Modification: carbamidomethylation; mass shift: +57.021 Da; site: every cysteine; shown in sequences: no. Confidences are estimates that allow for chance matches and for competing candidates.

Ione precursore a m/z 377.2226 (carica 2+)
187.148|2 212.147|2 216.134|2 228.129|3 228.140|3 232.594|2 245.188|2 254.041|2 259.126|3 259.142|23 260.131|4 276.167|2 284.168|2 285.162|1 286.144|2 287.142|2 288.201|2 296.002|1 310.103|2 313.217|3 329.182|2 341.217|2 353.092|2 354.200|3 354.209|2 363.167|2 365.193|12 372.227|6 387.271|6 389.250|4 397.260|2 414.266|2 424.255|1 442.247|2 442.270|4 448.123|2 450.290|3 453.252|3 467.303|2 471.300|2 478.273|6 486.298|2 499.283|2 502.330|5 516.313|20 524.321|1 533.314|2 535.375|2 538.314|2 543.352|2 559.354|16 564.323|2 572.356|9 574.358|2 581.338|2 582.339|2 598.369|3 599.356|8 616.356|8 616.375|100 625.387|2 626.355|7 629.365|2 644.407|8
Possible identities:
- HGGLLTR - 0.99
Formula: C32H56N12O9
Calculated mass: 752.4293 Da
Mass error: +1.8 ppm
Intensity explained: 56%
Bond coverage: 5 of 6
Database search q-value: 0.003
Observed mass: 752.431 Da
Ion assignments: 259.142 is y2-NH3+ | 276.167 is y2+ | 341.217 is int GGLL | 365.193 is b4+ | 372.227 is y3-NH3+ | 389.250 is y3+ | 478.273 is b5+ | 502.330 is y4+ | 559.354 is y5+ | 598.369 is y6-H2O+ | 599.356 is y6-NH3+ | 616.375 is y6+

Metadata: Sample species: Caulobacter vibrioides NA1000. Experimental condition: strain: NA1000; medium: PYE. The digesting enzyme was trypsin. Tandem mass spectra were obtained on timsTOF Pro.